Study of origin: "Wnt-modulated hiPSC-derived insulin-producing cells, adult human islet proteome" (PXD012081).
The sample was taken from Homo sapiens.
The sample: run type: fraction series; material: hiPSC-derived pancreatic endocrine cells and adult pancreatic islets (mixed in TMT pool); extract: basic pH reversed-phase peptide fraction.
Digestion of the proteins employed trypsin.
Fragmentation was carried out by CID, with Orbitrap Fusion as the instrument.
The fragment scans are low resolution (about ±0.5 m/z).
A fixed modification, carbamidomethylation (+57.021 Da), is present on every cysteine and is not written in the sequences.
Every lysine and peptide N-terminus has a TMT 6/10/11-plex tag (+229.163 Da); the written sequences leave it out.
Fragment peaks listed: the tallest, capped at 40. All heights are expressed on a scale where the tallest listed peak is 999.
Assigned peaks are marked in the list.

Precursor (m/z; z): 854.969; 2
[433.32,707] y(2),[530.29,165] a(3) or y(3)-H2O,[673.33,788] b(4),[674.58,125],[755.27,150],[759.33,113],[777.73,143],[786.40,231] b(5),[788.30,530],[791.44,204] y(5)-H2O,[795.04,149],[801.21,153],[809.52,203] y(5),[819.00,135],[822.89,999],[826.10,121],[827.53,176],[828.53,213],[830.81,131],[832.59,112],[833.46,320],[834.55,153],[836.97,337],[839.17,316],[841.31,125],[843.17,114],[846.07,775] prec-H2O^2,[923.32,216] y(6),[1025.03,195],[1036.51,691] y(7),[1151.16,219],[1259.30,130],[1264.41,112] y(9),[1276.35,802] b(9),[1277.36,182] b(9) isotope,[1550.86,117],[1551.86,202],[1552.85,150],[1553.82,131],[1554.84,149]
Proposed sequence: NTIDINNFDGK
Match confidence: secure, 99%
Modified residues: only the fixed ones | Calculated mass: 1707.9197 Da | Matched intensity: 46% | Bond coverage: 5 of 10 | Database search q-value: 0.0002 | Source protein: TATA-binding protein-associated factor 172 (BTAF1, O14981) | Measured neutral mass: 1707.923 Da